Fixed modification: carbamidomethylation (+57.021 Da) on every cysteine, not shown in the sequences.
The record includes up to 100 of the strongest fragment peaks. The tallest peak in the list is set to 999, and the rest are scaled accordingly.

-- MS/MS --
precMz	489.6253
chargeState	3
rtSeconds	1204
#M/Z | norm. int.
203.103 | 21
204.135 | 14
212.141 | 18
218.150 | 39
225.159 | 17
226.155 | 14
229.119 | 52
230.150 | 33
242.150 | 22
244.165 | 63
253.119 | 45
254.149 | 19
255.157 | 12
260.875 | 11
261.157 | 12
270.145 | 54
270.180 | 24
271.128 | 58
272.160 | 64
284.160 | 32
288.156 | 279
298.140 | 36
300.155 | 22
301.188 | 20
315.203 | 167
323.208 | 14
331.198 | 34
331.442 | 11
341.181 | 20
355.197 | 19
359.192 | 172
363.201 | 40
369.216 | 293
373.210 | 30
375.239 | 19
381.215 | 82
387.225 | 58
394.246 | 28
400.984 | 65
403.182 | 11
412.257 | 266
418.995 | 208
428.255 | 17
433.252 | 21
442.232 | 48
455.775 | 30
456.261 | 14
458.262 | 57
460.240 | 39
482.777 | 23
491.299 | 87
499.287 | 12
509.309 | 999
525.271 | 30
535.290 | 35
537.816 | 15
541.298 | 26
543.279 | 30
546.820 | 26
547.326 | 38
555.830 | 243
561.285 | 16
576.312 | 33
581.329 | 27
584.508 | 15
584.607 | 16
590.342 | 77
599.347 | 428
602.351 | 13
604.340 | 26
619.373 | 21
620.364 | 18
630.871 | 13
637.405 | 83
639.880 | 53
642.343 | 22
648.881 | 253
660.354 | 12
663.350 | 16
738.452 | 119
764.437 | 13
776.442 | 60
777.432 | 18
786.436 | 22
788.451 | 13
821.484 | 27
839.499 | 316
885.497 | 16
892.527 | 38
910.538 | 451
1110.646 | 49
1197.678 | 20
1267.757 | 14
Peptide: AVVSK(lac)ATTKPPPAK [75%]; alternatively anything else [25%]
Neutral mass: 1465.854 Da
Fragment matches: 218.150 = y2+; 315.203 = y3+; 412.257 = y4+; 509.309 = y5+; 255.157 = y5++; 637.405 = y6+; 738.452 = y7+; 839.499 = y8+; 910.538 = y9+; 455.775 = y9++; 1110.646 = y10+; 555.830 = y10++; 1197.678 = y11+; 599.347 = y11++; 648.881 = y12++; 270.180 = b3+; 394.246 = y4-H2O+; 821.484 = y8-H2O+; 892.527 = y9-H2O+; 546.820 = y10-H2O++; 590.342 = y11-H2O++; 639.880 = y12-H2O++; 203.103 = TT internal; 212.141 = TK-H2O internal; 226.155 = KP internal; 230.150 = TK internal; 244.165 = K(lac)A-CO internal; 270.145 = SK(lac)-H2O internal; 272.160 = K(lac)A internal; 288.156 = SK(lac) internal; 323.208 = KPP internal; 331.198 = TTK internal; 341.181 = SK(lac)A-H2O internal; 355.197 = K(lac)AT-H2O internal; 359.192 = SK(lac)A internal; 363.201 = PPPA internal; 369.216 = VSK(lac)-H2O internal; 373.210 = K(lac)AT internal; 387.225 = VSK(lac) internal; 458.262 = VSK(lac)A internal; 460.240 = SK(lac)AT internal

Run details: The sample was obtained from Homo sapiens. Recorded for this sample: strain: HepG2; material: cells; health: hepatoblastoma; genotype: SIRT1 knockout; extract: lysine lactylation peptide enrichment (pan anti-Kla). Protease used: trypsin. Spectra were acquired by HCD fragmentation; the instrument was Q Exactive HF.